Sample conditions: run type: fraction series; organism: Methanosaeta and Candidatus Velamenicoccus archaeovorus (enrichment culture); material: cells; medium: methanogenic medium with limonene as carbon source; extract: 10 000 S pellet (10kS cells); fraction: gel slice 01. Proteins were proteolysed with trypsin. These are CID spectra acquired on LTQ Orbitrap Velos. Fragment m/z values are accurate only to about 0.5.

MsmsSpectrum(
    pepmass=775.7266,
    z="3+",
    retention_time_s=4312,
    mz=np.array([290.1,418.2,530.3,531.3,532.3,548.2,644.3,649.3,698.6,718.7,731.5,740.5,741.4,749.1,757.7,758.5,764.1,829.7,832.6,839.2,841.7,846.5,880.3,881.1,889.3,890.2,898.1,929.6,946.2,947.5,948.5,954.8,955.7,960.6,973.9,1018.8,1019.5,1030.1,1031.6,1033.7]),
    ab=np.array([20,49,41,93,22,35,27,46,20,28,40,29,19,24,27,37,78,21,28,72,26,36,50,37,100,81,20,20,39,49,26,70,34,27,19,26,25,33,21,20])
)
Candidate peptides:
1. LTM[Oxidation]SVTPTLASM[Oxidation]LTDSLLQDR: 99%
Modified residues: oxidation on M3 and oxidation on M12
Chemical formula: C97H169N25O36S2
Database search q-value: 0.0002
Observed mass: 2324.158 Da
Order taken from the database: L1-V5, P7-L9, S11-L13, D20-R21
Peak assignments: 290.1 y2; 418.2 y3; 530.3 b5-H2O; 531.3 y4; 532.3 y4 M+1; 548.2 b5; 644.3 y5; 649.3 b6; 731.5 y6; 832.6 b16-H2O^2+; 839.2 y15^2+; 841.7 b16^2+; 846.5 y7; 889.3 y16^2+ or b17-H2O^2+; 898.1 b17^2+; 929.6 y8-H2O; 947.5 y8; 948.5 y8 M+1; 954.8 b18^2+; 960.6 b9; 1018.8 b19^2+; 1031.6 b10